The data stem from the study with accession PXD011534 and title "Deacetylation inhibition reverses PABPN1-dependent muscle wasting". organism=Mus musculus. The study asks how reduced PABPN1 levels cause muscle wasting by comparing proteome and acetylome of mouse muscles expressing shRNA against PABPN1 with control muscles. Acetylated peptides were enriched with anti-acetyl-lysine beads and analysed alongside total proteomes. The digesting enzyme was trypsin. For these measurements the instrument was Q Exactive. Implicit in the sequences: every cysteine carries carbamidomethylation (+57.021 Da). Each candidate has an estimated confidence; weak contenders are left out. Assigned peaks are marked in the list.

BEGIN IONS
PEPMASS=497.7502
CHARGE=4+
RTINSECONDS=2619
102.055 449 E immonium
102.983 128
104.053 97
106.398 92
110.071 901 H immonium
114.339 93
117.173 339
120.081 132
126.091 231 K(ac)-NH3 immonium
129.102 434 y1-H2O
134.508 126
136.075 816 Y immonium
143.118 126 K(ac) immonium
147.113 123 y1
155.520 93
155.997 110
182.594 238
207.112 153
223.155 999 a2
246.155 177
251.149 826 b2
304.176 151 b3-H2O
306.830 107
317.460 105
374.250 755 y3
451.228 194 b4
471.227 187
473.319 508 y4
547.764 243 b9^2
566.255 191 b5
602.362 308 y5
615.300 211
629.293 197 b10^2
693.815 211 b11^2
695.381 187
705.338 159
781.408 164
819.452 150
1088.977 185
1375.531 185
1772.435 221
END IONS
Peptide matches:
1. HIAEDSDRK[+42.0106]YEEVARK (0.99)
PTMs: acetylation on K9; Precursor error: -2.1 ppm; Bonds covered: 9 of 15; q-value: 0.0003; Species: Mus musculus